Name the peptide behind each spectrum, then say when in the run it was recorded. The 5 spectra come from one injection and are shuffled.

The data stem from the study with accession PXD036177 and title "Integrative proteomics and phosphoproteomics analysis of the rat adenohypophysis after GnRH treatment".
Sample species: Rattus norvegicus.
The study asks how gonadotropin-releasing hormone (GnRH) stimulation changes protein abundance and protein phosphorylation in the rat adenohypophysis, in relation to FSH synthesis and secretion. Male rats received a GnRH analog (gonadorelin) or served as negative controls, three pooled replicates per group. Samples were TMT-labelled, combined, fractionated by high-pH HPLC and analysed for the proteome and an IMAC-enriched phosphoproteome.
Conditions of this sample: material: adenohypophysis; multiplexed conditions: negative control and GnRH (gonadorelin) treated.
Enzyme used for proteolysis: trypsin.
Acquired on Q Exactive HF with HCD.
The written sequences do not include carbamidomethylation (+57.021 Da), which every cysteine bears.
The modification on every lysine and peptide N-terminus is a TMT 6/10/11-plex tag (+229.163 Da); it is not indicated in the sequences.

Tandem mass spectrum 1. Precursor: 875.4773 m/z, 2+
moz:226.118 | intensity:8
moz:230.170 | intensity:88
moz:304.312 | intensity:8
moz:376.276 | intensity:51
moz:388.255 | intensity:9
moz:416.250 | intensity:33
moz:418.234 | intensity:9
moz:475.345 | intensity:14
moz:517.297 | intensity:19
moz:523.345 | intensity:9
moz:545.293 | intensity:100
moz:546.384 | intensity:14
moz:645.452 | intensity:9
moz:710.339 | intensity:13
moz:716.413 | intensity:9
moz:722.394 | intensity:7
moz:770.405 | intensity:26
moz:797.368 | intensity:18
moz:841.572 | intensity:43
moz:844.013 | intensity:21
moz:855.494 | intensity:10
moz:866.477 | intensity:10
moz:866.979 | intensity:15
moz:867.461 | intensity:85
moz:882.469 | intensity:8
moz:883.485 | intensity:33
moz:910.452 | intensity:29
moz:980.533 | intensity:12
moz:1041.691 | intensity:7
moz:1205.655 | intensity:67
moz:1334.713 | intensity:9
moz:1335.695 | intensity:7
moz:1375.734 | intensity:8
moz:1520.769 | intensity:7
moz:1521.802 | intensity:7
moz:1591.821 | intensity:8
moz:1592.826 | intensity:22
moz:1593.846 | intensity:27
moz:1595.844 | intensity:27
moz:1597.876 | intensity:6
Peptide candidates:
* WEPQLPSCFK (0.99)
Ions assigned: internal-PQ 226.118 | tag ion 230.170 | y1+ 376.276 | a1+ 388.255 | b1+ 416.250 | a2+ 517.297 | y2+ 523.345 | b2+ 545.293 | b4+ 770.405 | a5+ 855.494 | p-H2O++ 866.477 | p-H2O++ isotope 866.979 | y5+ 867.461 | b5+ 883.485 | b6+ 980.533 | y8+ 1205.655
Eluted at 47.2 min

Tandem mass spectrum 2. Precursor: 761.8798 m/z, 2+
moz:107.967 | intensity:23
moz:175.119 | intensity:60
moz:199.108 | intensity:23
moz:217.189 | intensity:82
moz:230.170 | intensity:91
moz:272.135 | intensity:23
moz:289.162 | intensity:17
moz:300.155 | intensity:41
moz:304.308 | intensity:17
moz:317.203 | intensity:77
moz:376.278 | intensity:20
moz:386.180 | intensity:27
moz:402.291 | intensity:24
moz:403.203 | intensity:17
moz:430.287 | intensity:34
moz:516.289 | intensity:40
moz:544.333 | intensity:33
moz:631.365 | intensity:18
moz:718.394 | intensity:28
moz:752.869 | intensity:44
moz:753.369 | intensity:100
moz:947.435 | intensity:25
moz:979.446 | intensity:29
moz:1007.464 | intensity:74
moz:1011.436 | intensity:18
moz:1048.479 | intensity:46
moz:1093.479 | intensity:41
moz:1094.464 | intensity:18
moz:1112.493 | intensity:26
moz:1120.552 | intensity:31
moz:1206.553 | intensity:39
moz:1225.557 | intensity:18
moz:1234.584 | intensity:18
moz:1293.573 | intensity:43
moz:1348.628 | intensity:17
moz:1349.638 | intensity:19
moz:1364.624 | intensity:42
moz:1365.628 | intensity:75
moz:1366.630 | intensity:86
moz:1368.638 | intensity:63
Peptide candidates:
* SINSSCEINNR (0.99)
Ions assigned: y1+ 175.119 | tag ion 230.170 | y2-NH3+ 272.135 | y2+ 289.162 | b1+ 317.203 | y3-NH3+ 386.180 | a2+ 402.291 | y3+ 403.203 | b2+ 430.287 | y4+ 516.289 | b3+ 544.333 | b4+ 631.365 | b5+ 718.394 | p-H2O++ 752.869 | p-NH3++ 753.369 | b7+ 1007.464 | y9+ 1093.479 | b8+ 1120.552 | y10+ 1206.553 | b9+ 1234.584 | b10+ 1348.628 | b10+ isotope 1349.638
Eluted at 17.0 min

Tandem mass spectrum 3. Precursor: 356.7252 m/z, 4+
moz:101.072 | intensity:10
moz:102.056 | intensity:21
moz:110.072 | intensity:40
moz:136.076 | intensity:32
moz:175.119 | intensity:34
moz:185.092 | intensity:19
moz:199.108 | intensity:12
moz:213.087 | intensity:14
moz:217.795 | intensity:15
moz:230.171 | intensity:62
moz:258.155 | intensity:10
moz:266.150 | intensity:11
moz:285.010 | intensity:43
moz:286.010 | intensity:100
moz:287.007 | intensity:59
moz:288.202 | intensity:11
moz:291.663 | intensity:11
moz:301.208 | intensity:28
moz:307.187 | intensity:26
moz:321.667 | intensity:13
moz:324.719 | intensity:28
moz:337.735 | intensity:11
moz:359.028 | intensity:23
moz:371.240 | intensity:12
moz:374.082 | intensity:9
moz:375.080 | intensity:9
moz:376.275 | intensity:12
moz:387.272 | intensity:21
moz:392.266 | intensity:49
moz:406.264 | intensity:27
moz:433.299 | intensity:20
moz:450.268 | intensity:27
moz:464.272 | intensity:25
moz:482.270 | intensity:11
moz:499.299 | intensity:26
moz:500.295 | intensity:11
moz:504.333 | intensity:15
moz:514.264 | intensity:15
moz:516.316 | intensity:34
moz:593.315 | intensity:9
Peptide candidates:
* KSHPEVLR (0.99)
Ions assigned: Imm-E 102.056 | Imm-H 110.072 | y1+ 175.119 | tag ion 230.171 | y2+ 288.202 | y5++ 307.187 | b2++ 337.735 | y3+ 387.272 | b3++ 406.264 | y4+ 516.316
Eluted at 13.3 min

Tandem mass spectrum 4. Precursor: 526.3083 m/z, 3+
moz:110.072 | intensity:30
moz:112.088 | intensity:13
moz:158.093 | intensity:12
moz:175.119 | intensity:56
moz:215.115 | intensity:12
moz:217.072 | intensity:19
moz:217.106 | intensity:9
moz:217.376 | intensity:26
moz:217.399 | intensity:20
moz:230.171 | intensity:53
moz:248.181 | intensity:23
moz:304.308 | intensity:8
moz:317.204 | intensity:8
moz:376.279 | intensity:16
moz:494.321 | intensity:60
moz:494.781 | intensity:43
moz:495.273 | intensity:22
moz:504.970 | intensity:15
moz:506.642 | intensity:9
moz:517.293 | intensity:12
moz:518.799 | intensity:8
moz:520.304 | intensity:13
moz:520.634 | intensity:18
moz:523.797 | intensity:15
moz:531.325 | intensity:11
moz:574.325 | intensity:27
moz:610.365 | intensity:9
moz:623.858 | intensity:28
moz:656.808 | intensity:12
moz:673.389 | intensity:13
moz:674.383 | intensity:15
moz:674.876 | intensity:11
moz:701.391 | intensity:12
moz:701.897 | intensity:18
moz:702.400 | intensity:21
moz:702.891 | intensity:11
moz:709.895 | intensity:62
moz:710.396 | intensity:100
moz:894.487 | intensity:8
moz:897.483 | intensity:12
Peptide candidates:
* SNEKETVVGR (0.99)
Ions assigned: Imm-R-NH3 112.088 | y1-NH3+ 158.093 | y1+ 175.119 | y2-NH3+ 215.115 | tag ion 230.171 | b1+ 317.204 | p-H2O+++ 520.304 | p-NH3+++ 520.634 | b5++ 523.797 | y5+ 531.325 | b6++ 574.325 | b7++ 623.858 | b8++ 673.389 | b9++ 701.897 | b9++ isotope 702.400
Eluted at 16.0 min

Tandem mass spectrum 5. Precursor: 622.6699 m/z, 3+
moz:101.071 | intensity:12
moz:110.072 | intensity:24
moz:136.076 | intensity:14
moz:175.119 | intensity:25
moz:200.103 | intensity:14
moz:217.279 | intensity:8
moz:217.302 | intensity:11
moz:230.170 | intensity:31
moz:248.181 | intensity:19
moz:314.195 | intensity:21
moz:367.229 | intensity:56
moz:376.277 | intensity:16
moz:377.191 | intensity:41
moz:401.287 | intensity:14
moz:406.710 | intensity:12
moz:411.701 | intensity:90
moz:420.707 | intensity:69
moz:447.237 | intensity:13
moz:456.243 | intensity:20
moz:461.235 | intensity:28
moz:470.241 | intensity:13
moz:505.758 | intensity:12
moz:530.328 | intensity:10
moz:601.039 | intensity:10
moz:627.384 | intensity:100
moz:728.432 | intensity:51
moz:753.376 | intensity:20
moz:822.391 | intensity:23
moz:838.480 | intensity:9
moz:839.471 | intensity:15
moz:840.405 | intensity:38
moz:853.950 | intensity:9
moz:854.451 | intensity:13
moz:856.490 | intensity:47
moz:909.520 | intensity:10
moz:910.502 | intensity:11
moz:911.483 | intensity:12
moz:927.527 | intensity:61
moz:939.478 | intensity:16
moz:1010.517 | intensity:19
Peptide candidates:
* HPSSDSVAQTPELLR (0.99)
Ions assigned: Imm-Q 101.071 | Imm-H 110.072 | y1+ 175.119 | internal-AQ 200.103 | tag ion 230.170 | y5++ 314.195 | b1+ 367.229 | b5++ 377.191 | y3+ 401.287 | b6-H2O++ 411.701 | b6++ 420.707 | b7-H2O++ 461.235 | b7++ 470.241 | b8++ 505.758 | y4+ 530.328 | y5+ 627.384 | y6+ 728.432 | b5+ 753.376 | b6-H2O+ 822.391 | y7-H2O+ 838.480 | y7-NH3+ 839.471 | b6+ 840.405 | y7+ 856.490 | y8-H2O+ 909.520 | y8-NH3+ 910.502 | a7+ 911.483 | y8+ 927.527 | b7+ 939.478 | b8+ 1010.517
Eluted at 27.8 min